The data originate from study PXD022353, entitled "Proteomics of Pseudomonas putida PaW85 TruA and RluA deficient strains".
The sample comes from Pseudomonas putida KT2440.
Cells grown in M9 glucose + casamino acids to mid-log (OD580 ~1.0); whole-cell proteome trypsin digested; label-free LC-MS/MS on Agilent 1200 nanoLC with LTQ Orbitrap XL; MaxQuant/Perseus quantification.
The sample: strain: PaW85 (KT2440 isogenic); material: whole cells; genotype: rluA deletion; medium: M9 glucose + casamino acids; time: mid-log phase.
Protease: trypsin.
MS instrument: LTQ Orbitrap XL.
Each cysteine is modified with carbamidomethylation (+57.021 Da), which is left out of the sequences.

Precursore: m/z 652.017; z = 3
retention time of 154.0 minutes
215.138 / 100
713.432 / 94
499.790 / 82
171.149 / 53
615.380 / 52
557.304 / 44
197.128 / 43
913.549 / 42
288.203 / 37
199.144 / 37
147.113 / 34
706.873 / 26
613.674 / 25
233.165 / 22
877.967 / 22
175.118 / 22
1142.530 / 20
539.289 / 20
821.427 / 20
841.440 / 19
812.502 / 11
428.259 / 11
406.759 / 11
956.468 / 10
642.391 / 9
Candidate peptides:
  DLLREVDDGELSPALRR | highly likely
Modified residues: none | Calculated monoisotopic mass: 1953.0280 Da | Cleavages seen: 5 of 16 | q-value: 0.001 | Species: Pseudomonas putida | Order not shown by the fragments: L2-D7, G9-E10, L11-R16
Explained peaks:
ion	m/z
y1	175.118
y7	812.502
y7++	406.759
y9++	499.790
y10++	557.304
y16+++	613.674
b7	841.440
b8	956.468
b10	1142.530